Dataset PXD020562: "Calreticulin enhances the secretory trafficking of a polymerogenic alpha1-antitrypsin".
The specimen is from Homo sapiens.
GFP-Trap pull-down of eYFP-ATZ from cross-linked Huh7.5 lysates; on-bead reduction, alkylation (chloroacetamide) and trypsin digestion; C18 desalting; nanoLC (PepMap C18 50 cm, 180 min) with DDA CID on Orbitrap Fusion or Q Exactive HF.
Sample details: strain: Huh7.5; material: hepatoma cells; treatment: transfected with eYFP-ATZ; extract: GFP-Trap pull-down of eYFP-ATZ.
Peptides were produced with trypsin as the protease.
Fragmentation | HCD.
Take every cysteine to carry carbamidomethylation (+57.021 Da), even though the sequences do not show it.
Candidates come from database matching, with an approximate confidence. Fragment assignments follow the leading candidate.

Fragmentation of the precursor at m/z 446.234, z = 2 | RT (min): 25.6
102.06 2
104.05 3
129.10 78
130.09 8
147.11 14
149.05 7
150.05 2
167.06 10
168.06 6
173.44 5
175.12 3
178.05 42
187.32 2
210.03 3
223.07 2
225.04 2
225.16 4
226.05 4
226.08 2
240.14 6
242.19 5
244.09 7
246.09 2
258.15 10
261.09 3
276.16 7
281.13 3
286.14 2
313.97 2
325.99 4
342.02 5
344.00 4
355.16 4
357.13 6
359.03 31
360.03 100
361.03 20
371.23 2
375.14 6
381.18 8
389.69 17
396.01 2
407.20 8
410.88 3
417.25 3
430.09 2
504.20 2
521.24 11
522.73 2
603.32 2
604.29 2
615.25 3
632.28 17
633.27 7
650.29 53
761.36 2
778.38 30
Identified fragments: 129.10 is y1-H2O | 650.29 is y5 | 778.38 is y6 | 632.28 is y5-H2O | 389.69 is y6²⁺ | 147.11 is y1 | 521.24 is y4 | 258.15 is y2-H2O | 381.18 is y6-NH3²⁺ | 130.09 is y1-NH3 | 407.20 is y3 | 276.16 is y2 | 375.14 is internal-ENM | 357.13 is internal-ENM-H2O | 242.19 is b2 | 225.16 is b2-NH3 | 104.05 is imm M | 371.23 is b3 | 102.06 is imm E
Assignment: LKENMEK
Match probability: 99%
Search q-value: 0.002 | Protein match: Unconventional myosin-XVIIIa (MYO18A, Q92614) | Position in protein: 1848-1854 | Neutral mass: 890.453 Da